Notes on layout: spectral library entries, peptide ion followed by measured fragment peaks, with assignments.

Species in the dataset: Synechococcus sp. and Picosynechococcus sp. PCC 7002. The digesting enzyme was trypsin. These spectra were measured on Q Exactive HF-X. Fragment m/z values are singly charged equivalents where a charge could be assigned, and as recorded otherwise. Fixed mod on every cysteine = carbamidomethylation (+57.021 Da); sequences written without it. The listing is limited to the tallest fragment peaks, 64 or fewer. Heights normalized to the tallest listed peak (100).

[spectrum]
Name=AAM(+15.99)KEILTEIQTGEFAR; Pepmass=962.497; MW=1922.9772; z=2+
       m/z  Abundance        Ion
   210.819        7.0
   210.841        7.0
   212.139       12.5
   219.080        5.0 AM(+15.99) internal
   229.318        3.4
   246.155        4.0         y2
   276.137       15.6 M(+15.99)K internal
   290.117       13.3         b3
   354.213        7.3   b4-CH4SO
   393.223        7.6         y3
   405.177        6.1 M(+15.99)KE internal
   418.211        6.1         b4
   465.242        5.5
   483.255       18.4   b5-CH4SO
   527.620        3.8
   529.241        8.5     b5-H2O
   547.256       22.5         b5
   579.290        6.5         y5
   596.340       13.9   b6-CH4SO
   660.341       16.2         b6
   675.180        3.6
   680.330       16.7         y6
   709.414       11.4
   773.414       16.8         b7
   808.389       22.7         y7
   874.466        7.4         b8
   921.477       35.4         y8
   930.485        8.3
  1050.523       38.9         y9
  1151.564       97.7        y10
  1153.545        5.2
  1264.650      100.0        y11
  1266.635        6.1
  1377.728       48.5        y12
  1506.777       36.5        y13
  1520.931        4.5
  1634.890       16.5        y14
Assignment confidence: near certain, 99%

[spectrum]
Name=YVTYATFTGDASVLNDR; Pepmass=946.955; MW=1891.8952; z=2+
       m/z  Abundance        Ion
   201.124        3.7 VT internal
   207.113        2.8 YA-CO internal
   221.128        4.0 TF-CO internal
   235.108        7.5 YA internal
   235.144       46.0         a2
   237.123       23.1 TY-CO internal
   247.108        3.6 TY-H2O internal
   249.123        4.0 TF internal
   263.139       43.7         b2
   263.167        3.7
   265.117       24.3 TY internal
   289.156        2.5
   290.147        4.2         y2
   302.150        2.9 ATF-H2O internal
   318.145        8.9 TYA-H2O internal
   320.160        4.1 ATF internal
   336.155       25.1 TYA internal
   346.176       36.9     b3-H2O
   364.186       30.6         b3
   390.203        3.6
   394.178        2.3
   401.183        3.4
   404.189        8.1         y3
   417.215        5.0
   419.191        9.9
   435.224        5.6 VTYA internal
   437.208        3.4
   447.223        2.7
   464.214        5.0
   481.243        3.5
   499.245        3.0
   500.246        5.4     y4-NH3
   509.242        6.7     b4-H2O
   517.270       24.3         y4
   521.236        3.6
   553.268        3.2
   566.262        3.8
   582.253        2.4
   598.289        3.5         b5
   616.344        7.1         y5
   637.296        2.7
   663.302        3.1
   681.323        4.3     b6-H2O
   703.374       16.7         y6
   774.406       43.7         y7
   781.350        2.4
   889.434       10.1         y8
   890.423        3.0
  1003.504        2.8
  1047.502       85.4        y10
  1176.561        3.2    y11-H2O
  1177.528        2.5    y11-NH3
  1194.283        3.7
  1194.570       69.0        y11
  1251.606        2.9
  1277.601        8.7    y12-H2O
  1295.618      100.0        y12
  1297.606        4.2
  1348.637       10.4    y13-H2O
  1366.652       64.3        y13
  1512.698        2.6    y14-NH3
  1529.723       15.2        y14
  1612.761        2.7    y15-H2O
  1630.767       21.0        y15
Assignment confidence: near certain, 99%

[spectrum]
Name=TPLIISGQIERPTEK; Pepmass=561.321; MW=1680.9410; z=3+
       m/z  Abundance        Ion
   201.123       12.7 IS internal
   206.119        7.6
   208.525        8.3
   211.144       44.2 PL internal
   226.119       13.8
   227.175       44.2 LI internal
   240.135       14.9
   258.145       19.6     y2-H2O
   273.117       12.9 SGQ internal
   294.181        9.2     b3-H2O
   312.191       48.0         b3
   324.229       20.3 PLI internal
   328.255        9.8
   397.279        9.7         a4
   425.275       13.5         b4
   474.255       19.3         y4
   572.799       17.6      y10^2
   629.342       24.9      y11^2
   685.885       16.9      y12^2
   702.927       11.7
   718.530        9.7
   759.396       33.1         y6
   872.476       19.0         y7
  1057.558       37.4         y9
  1144.588      100.0        y10
  1257.675       24.0        y11
  1262.796       10.1
Assignment confidence: near certain, 99%